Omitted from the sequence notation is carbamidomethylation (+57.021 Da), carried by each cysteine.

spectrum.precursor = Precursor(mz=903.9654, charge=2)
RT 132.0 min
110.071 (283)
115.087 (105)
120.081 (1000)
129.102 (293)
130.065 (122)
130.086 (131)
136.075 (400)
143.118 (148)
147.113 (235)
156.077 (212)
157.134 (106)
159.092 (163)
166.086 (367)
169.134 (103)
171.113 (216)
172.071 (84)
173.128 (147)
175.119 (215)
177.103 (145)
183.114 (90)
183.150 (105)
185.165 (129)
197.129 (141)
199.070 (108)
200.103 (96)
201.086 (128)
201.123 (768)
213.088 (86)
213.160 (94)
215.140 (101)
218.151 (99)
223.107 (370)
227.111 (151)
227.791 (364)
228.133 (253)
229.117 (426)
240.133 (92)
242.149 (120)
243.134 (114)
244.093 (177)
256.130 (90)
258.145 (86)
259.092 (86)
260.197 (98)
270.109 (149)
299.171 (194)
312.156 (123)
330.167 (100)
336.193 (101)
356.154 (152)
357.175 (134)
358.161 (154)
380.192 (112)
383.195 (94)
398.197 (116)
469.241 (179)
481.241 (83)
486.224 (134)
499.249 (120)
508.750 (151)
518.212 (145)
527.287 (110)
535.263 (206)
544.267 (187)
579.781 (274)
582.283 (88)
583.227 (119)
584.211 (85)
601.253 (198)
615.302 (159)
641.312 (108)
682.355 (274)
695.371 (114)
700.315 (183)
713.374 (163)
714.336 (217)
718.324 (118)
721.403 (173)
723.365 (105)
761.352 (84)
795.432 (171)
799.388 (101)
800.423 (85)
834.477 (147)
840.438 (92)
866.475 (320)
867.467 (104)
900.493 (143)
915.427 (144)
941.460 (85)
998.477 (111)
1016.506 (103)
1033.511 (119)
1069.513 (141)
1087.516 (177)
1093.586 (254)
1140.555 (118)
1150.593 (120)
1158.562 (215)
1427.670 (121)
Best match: DLEENLNIAINVIEAH
Confidence: very strong, 99%
PTMs: none
Formula: C78H127N21O28
Calculated mass: 1805.9159 Da
Intensity explained: 27%
Backbone bonds with an ion: 11 of 15
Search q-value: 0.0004
Protein match: Ataxin-10 (Atxn10, P28658)
Taxon: Mus musculus
Precursor neutral mass: 1805.916 Da
Specificity: one end was not made by the enzyme
Identified fragments: immonium H = 110.071, y1 = 156.077, a2 = 201.123, y2 = 227.111, b2 = 229.117, internal-NIA = 299.171, a3 = 330.167, y3 = 356.154, internal-ENL = 357.175, b3 = 358.161, y4 = 469.241, internal-LEEN = 486.224, b5-H2O = 583.227, b5-NH3 = 584.211, b5 = 601.253, y6 = 682.355, b6 = 714.336, y7 = 795.432, y8 = 866.475, b8 = 941.460, y10 = 1093.586

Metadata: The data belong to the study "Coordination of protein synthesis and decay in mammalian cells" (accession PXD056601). The sample was prepared from Mus musculus. Proteins were proteolysed with trypsin. Setup: Orbitrap Exploris 480, HCD.